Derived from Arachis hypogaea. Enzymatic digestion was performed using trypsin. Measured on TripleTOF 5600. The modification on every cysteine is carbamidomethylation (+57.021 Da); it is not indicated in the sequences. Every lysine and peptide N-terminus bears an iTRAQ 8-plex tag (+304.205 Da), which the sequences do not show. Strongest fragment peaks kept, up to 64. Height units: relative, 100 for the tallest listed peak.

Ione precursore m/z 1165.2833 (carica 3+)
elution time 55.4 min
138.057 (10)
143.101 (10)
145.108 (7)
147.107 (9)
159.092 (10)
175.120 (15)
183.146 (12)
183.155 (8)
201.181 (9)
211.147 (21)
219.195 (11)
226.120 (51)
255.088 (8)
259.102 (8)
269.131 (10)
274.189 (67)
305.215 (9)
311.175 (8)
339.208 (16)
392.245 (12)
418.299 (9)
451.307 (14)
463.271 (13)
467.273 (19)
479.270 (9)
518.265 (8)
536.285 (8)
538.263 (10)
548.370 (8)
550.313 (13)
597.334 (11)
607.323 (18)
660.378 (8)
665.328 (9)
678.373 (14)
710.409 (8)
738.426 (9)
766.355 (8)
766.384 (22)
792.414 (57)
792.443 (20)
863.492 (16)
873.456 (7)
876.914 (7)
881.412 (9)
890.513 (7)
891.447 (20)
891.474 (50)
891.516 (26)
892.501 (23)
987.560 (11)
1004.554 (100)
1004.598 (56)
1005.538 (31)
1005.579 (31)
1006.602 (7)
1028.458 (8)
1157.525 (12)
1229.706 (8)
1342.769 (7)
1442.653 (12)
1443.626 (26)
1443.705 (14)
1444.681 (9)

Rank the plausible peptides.
SASQNVIPQLQSALPLVGQTEFN[Deamidated]TFEDVR
Confidence in the match: 95%

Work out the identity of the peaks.
b7 1004.55
y2 274.19
b5 792.41
internal-PQ 226.12
b6 891.47
y12 1443.63
y6 766.38
a6 863.49
y1 175.12
b4 678.37
b3 550.31
b1 392.25
y9 1157.53
b7-NH3 987.56
y7 881.41
intact tag 305.22
y5 665.33
y4 518.27
y8 1028.46
b10 1342.77
y15++ 876.91
b6-H2O 873.46

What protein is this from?
Lipoxygenase (Ahy_B09g095845, A0A444XH89), residues 289 to 317.

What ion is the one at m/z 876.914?
m/z: 876.914 | Ion: y15++ | Description: the last 15 residues (PLVGQTEFNTFEDVR), charge 2+

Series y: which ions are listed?
y1, y2, y4, y5, y6, y7, y8, y9, y12 and y15.

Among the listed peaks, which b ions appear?
b1, b3, b4, b5, b6, b7 and b10.